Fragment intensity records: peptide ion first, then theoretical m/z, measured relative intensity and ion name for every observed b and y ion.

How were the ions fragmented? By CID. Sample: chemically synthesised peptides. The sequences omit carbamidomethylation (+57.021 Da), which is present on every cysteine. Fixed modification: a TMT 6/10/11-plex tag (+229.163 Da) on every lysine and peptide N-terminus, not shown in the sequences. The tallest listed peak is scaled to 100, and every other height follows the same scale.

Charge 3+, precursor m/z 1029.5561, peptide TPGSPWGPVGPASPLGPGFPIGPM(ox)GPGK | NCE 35
(331.218, 6) b1
(376.276, 4) y1
(416.233, 4) y6^2
(433.297, 1) y2
(444.744, 13) y7^2
(485.292, 1) b3
(530.350, 6) y3
(549.813, 28) y9^2
(572.324, 9) b4
(587.371, 11) y4
(623.347, 3) y10^2
(651.858, 2) y11^2
(669.377, 1) b5
(700.384, 39) y12^2
(728.895, 44) y13^2
(734.407, 3) y5
(785.437, 1) y14^2
(831.460, 14) y6
(833.963, 62) y15^2
(855.456, 21) b6
(877.479, 31) y16^2
(888.481, 45) y7
(912.478, 29) b7
(961.524, 16) y18^2
(990.035, 58) y19^2
(1001.565, 5) y8
(1009.530, 6) b8
(1088.095, 5) y21^2
(1098.618, 100) y9
(1108.599, 59) b9
(1116.606, 17) y22^2
(1165.620, 20) b10
(1245.686, 7) y10
(1258.172, 9) y24^2
(1262.673, 1) b11
(1301.688, 2) y25^2
(1302.708, 8) y11
(1330.199, 4) y26^2
(1333.710, 18) b12
(1378.725, 8) y27^2
(1399.760, 13) y12
(1420.742, 27) b13
(1456.782, 7) y13
(1630.879, 14) b15
(1666.919, 6) y15
(1687.901, 12) b16
(1841.975, 1) b18
(1989.043, 5) b19

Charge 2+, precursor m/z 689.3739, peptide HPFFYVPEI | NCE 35
(358.197, 49) y3
(367.229, 2) b1
(379.713, 1) b4^2
(457.266, 5) y4
(461.245, 9) b5^2
(510.779, 12) b6^2
(559.305, 2) b7^2
(611.350, 2) b3
(623.827, 17) b8^2
(758.419, 3) b4
(921.482, 7) b5
(1011.519, 2) y8
(1020.550, 100) b6

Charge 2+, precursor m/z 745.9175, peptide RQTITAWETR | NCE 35
(276.167, 53) y2
(386.271, 16) b1
(405.209, 2) y3
(415.258, 2) b5^2
(450.777, 4) b6^2
(514.330, 3) b2
(543.817, 6) b7^2
(591.289, 3) y4
(608.338, 15) b8^2
(615.378, 4) b3
(658.862, 23) b9^2
(662.326, 6) y5
(728.462, 48) b4
(763.373, 4) y6
(829.509, 3) b5
(876.457, 3) y7
(900.546, 8) b6
(977.505, 7) y8
(1086.626, 7) b7
(1105.564, 26) y9
(1215.668, 100) b8
(1316.716, 14) b9

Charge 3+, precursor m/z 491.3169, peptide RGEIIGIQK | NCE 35
(193.639, 2) b1^2
(222.150, 1) b2^2
(252.671, 3) y2^2
(286.671, 12) b3^2
(309.213, 2) y3^2
(343.213, 7) b4^2
(376.276, 50) y1
(386.271, 10) b1
(394.266, 3) y5^2
(399.755, 15) b5^2
(428.266, 29) b6^2
(443.293, 9) b2
(450.808, 3) y6^2
(484.808, 100) b7^2
(504.334, 30) y2
(515.329, 3) y7^2
(543.840, 3) y8^2
(548.837, 15) b8^2
(572.335, 6) b3
(617.418, 7) y3
(674.440, 15) y4
(685.419, 9) b4
(787.524, 4) y5
(798.503, 10) b5
(855.525, 7) b6
(900.608, 2) y6
(968.609, 2) b7

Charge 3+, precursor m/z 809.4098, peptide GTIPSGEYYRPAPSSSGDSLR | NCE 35
(287.192, 1) b1
(288.203, 1) y2
(317.661, 1) y6^2
(375.235, 33) y3
(388.239, 12) b2
(453.220, 4) y9^2
(488.738, 1) y10^2
(501.323, 22) b3
(537.265, 3) y11^2
(547.283, 3) y5
(634.315, 5) y6
(677.354, 17) b10^2
(685.408, 5) b5
(696.847, 10) y13^2
(721.348, 8) y7
(742.430, 5) b6
(761.399, 26) b12^2
(778.379, 63) y14^2
(842.900, 3) y15^2
(853.441, 5) b14^2
(871.472, 24) b7
(896.957, 6) b15^2
(905.432, 12) y9
(914.927, 1) y17^2
(940.473, 5) b16^2
(963.453, 50) y18^2
(968.984, 5) b17^2
(976.469, 4) y10
(1019.995, 13) y19^2
(1026.497, 100) b18^2
(1034.536, 12) b8
(1070.013, 23) b19^2
(1073.522, 31) y11
(1126.555, 28) b20^2
(1197.599, 4) b9
(1353.700, 1) b10

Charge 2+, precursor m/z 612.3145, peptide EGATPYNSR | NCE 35
(359.213, 60) b1
(487.271, 40) b3
(588.319, 100) b4
(636.310, 40) y5
(737.358, 40) y6
(848.435, 40) b6
(865.416, 60) y8
(962.478, 20) b7

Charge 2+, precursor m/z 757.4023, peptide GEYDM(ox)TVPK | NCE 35
(287.192, 1) b1
(376.276, 6) y1
(416.234, 9) b2
(473.328, 100) y2
(572.397, 8) y3
(579.298, 5) b3
(614.310, 1) y8^2
(673.445, 5) y4
(694.325, 63) b4
(820.480, 24) y5
(841.360, 3) b5
(935.507, 3) y6
(942.408, 7) b6
(1041.476, 37) b7
(1098.570, 4) y7

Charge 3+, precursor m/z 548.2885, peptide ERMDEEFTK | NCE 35
(258.161, 6) b2^2
(323.681, 2) b3^2
(359.213, 4) b1
(376.276, 13) y1
(377.221, 3) y4^2
(381.194, 100) b4^2
(445.716, 11) b5^2
(477.323, 20) y2
(499.256, 1) y6^2
(510.237, 15) b6^2
(515.314, 1) b2
(583.771, 7) b7^2
(624.392, 19) y3
(634.295, 4) b8^2
(642.826, 8) y8^2
(753.434, 9) y4
(761.381, 2) b4
(882.477, 23) y5
(1019.467, 1) b6

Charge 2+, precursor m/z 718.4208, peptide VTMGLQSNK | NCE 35
(329.239, 36) b1
(376.276, 18) y1
(430.286, 25) b2
(490.319, 16) y2
(561.327, 25) b3
(577.351, 39) y3
(618.348, 29) b4
(705.409, 30) y4
(731.432, 21) b5
(818.493, 12) y5
(859.491, 33) b6
(875.515, 58) y6
(946.523, 17) b7
(1006.555, 38) y7
(1060.566, 17) b8
(1107.603, 100) y8

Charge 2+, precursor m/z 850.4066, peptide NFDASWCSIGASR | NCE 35
(333.188, 2) y3
(344.213, 11) b1
(375.682, 1) y7^2
(390.210, 5) y4
(491.282, 10) b2
(503.294, 3) y5
(512.237, 5) y9^2
(590.326, 10) y6
(605.269, 3) y11^2
(606.308, 96) b3
(677.346, 14) b4
(678.804, 6) y12^2
(750.356, 12) y7
(764.378, 15) b5
(936.436, 11) y8
(950.457, 10) b6
(1023.468, 17) y9
(1094.505, 100) y10
(1110.488, 10) b7
(1197.520, 11) b8
(1209.532, 14) y11
(1310.604, 6) b9
(1356.600, 10) y12
(1367.625, 4) b10
(1438.662, 5) b11
(1525.694, 5) b12

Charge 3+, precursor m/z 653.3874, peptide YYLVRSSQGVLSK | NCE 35
(366.744, 4) y5^2
(376.276, 37) y1
(393.234, 22) b1
(462.779, 4) b5^2
(463.308, 100) y2
(474.290, 11) y7^2
(549.811, 7) b7^2
(556.297, 19) b2
(576.392, 85) y3
(595.856, 7) y9^2
(613.840, 15) b8^2
(642.351, 22) b9^2
(645.391, 11) y10^2
(669.381, 33) b3
(675.460, 19) y4
(691.885, 33) b10^2
(701.933, 15) y11^2
(732.482, 44) y5
(748.427, 19) b11^2
(768.449, 33) b4
(783.464, 59) y12^2
(791.943, 19) b12^2
(860.540, 7) y6
(924.550, 4) b5
(947.572, 11) y7
(1034.604, 15) y8
(1382.763, 4) b10
(1495.847, 4) b11